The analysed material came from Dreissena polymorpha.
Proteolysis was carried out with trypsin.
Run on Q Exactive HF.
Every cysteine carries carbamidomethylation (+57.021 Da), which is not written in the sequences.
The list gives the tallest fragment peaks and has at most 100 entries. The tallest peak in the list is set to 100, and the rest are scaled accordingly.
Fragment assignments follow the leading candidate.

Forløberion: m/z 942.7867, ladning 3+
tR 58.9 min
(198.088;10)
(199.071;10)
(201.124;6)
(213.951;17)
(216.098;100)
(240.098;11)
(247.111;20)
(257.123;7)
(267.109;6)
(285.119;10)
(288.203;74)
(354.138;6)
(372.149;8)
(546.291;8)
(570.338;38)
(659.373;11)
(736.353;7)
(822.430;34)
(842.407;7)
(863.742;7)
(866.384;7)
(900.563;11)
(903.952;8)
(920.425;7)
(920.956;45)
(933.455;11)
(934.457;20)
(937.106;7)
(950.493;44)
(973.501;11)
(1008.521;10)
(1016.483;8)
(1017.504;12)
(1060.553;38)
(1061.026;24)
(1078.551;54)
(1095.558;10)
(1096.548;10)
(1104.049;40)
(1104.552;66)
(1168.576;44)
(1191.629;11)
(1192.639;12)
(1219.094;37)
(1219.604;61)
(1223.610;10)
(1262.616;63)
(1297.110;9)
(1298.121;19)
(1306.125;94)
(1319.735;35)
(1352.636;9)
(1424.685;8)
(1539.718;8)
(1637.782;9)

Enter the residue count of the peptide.
Peptide length = 24 residues.

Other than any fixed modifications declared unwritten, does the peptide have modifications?
No.

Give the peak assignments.
y2 +IR	288.203
y4 +EE	546.291
y5 +I	659.373
y6 +Y	822.430
y7 +Q	950.493
y8 +Q	1078.551
y9 +I	1191.629
y10 +K	1319.735
y15++	973.501
y18++ +SSS	1104.049
y19++ +E	1168.576
y20++ +T	1219.094
y21++ +S	1262.616
y22++ +S	1306.125
b2 +NT	216.098
y22-H2O++	1297.110
b2-H2O	198.088
b2-NH3	199.071
b3-H2O	285.119
b4-H2O	372.149
b16-NH3++	866.384
precursor-NH3+++	937.106
int QQ	257.123
y18++ iso1	1104.552
y9 iso1	1192.639
y20++ iso1	1219.604

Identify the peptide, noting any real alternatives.
NTSSTESSSPREEDKIQQYIEEIR
How sure: 99%
Runners-up: none in contention